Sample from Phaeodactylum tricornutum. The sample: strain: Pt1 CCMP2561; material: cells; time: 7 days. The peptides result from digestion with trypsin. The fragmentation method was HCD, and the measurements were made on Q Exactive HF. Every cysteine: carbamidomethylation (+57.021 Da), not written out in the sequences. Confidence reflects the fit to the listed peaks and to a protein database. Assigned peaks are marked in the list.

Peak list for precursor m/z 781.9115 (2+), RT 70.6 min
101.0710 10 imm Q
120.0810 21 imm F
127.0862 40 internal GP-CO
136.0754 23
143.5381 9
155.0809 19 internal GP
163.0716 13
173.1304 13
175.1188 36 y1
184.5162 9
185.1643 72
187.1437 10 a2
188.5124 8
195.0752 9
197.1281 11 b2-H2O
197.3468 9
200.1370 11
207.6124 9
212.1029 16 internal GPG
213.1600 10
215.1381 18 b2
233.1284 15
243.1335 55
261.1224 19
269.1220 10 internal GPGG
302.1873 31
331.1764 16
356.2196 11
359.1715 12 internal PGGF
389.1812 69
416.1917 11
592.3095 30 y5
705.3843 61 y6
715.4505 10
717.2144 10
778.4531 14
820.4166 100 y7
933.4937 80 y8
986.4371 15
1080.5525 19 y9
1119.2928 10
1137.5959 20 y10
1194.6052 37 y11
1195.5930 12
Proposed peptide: LTGPGGFIDITQSTR (confidence 0.99)
Mods: none; Elemental formula: C68H111N19O23; Error: -1.0 ppm; Share of listed intensity explained: 53%; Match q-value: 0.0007; Protein match: Acyl CoA:acetate/3-ketoacid CoA transferase (PTTT1_LOCUS24944, A0A8J9S9Y8); Protein positions: 26-40; Protein's organism: Phaeodactylum tricornutum; Precursor neutral mass: 1561.808 Da; Residues whose order the peaks leave open: L1-T2, G3-P4, T11-T14